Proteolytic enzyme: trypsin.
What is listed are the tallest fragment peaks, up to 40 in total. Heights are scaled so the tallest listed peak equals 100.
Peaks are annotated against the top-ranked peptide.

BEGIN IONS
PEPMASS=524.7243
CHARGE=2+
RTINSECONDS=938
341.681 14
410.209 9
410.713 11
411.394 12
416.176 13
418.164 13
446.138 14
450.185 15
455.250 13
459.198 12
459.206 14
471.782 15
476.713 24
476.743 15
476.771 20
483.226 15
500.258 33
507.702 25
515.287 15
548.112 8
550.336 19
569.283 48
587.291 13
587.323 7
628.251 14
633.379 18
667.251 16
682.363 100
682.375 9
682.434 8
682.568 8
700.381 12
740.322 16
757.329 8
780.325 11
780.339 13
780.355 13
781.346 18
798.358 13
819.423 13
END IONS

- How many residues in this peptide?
  Its length is 8 residues.

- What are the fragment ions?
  {"500.258": "y(4)", "667.251": "y(5)", "780.339": "y(6)", "459.206": "y(7)++", "483.226": "y(4)-NH3", "569.283": "y(5)-H3PO4", "682.363": "y(6)-H3PO4", "341.681": "y(6)-H3PO4++", "819.423": "y(7)-H3PO4", "410.209": "y(7)-H3PO4++"}

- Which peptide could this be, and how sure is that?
  MHIS[Phospho]PNNR
Reliability: confident
Other possibilities: none close